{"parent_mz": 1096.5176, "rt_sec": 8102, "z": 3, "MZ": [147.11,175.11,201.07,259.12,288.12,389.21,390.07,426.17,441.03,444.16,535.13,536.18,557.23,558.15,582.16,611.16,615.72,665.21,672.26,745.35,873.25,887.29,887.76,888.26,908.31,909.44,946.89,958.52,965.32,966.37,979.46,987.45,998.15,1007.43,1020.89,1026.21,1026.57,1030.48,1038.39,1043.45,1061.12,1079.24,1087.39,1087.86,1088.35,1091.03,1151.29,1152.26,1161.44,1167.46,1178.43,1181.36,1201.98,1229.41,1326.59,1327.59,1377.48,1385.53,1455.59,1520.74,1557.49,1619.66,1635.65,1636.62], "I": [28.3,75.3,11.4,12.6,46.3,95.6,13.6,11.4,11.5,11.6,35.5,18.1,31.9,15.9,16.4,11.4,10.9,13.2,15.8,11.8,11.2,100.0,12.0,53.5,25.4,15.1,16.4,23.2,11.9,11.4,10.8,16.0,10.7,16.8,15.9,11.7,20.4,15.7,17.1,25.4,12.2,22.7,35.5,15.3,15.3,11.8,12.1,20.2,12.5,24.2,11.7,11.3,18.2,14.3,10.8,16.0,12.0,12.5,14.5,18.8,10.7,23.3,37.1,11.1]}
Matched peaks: 175.11: y1, 288.12: y2, 389.21: y3, 887.29: y7, 444.16: y7^2, 1043.45: y9, 1229.41: y10, 1377.48: y23^2, 535.13: b5, 745.35: b7, 557.23: b10^2, 1326.59: b12, 1455.59: b13, 1151.29: b20^2, 1557.49: b27^2, 1020.89: b18-18^2, 965.32: b9 or b17^2, 1038.39: y17^2 or b27^3, 390.07: y3 13C
Peptide matches: {"VHGQLPLYGM[+15.9949]TIEESEEEWGVPHC[+47.9847]LTLR": "strong"}
Modifications: oxidation on M10 and trioxidation on C24
Elemental formula: C143H219N37O48S2
Calculated monoisotopic mass: 3286.5275 Da
Matched intensity: 42%
Protein match: FERM, ARHGEF and pleckstrin domain-containing protein 1 (Farp1, F8VPU2)
Stretches of unproven order: V1-L5, P6-L7, Y8-M10, T11-I12, E14-E18, P22-L25

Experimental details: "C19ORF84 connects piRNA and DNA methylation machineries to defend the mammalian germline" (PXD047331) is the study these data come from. The specimen is from Mus musculus. The digestion used trypsin. Fragment spectra were generated by HCD and measured on Orbitrap Fusion Lumos. The fragment scans are low resolution (about ±0.5 m/z).